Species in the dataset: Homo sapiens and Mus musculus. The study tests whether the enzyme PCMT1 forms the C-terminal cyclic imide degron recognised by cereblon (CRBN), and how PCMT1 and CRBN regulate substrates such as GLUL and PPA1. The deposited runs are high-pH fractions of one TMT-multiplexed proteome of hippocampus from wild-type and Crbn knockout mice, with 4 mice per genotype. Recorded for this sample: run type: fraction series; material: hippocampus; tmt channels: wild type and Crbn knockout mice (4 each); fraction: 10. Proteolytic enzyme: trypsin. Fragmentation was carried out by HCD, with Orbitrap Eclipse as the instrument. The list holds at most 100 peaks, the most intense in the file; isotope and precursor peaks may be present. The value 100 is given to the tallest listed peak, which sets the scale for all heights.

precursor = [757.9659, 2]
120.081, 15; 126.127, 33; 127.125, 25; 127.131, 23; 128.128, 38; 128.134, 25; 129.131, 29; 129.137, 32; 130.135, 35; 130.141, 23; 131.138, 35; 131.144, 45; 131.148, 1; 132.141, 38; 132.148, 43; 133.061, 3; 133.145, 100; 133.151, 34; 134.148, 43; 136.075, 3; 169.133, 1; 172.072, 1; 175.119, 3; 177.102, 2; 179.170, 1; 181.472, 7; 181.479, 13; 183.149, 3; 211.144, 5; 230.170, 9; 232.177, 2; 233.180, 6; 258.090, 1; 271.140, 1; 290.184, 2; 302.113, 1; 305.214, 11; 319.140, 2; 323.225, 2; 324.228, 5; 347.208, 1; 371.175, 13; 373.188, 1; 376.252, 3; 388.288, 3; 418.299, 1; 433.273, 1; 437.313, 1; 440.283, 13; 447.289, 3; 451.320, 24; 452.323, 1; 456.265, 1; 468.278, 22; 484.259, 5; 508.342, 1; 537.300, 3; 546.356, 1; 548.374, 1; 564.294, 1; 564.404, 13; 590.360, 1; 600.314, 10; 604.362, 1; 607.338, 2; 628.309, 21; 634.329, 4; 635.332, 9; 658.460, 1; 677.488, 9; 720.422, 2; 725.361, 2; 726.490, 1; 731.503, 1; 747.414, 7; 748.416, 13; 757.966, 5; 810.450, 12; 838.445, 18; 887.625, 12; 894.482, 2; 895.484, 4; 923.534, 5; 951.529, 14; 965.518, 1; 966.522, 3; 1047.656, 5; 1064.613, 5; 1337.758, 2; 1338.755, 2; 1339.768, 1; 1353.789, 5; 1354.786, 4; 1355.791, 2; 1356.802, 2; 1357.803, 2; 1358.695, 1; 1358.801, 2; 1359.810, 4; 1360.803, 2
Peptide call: (tmtpro)-YC(cam)PLLIK(tmtpro) (0.90); else (tmtpro)-YC(cam)PLLLK(tmtpro) (0.05)
PTMs: a TMTpro tag on the N-terminus, carbamidomethylation on C2 and a TMTpro tag on K7
Elemental formula: C59[13C]14H121N11[15N]4O16S
Monoisotopic mass: 1513.9188 Da
Error: -1.0 ppm
Explained intensity: 83%
Observed mass: 1513.917 Da
Order not fixed by the main ion series: none
Labelled peaks (top candidate):
ion	m/z
reporter	126.127
reporter	127.125
reporter	127.131
reporter	128.128
reporter	128.134
reporter	129.131
reporter	129.137
reporter	130.135
reporter	130.141
reporter	131.138
reporter	131.144
reporter	131.148
reporter	132.141
reporter	132.148
reporter	133.145
reporter	133.151
reporter	134.148
immonium Y	136.075
int PL-CO	183.149
int PL	211.144
int C(cam)P	258.090
intact tag	305.214
int PLL	324.228
int C(cam)PL	371.175
int PLLI	437.313
a1+	440.283
y1+	451.320
y1+ M+1	452.323
b1+	468.278
int C(cam)PLL	484.259
y2+	564.404
a2+	600.314
b2+	628.309
y3+	677.488
b3+	725.361
precursor++	757.966
a4+	810.450
b4+	838.445
y5+	887.625
a5+	923.534
b5+	951.529
y6+	1047.656
b6+	1064.613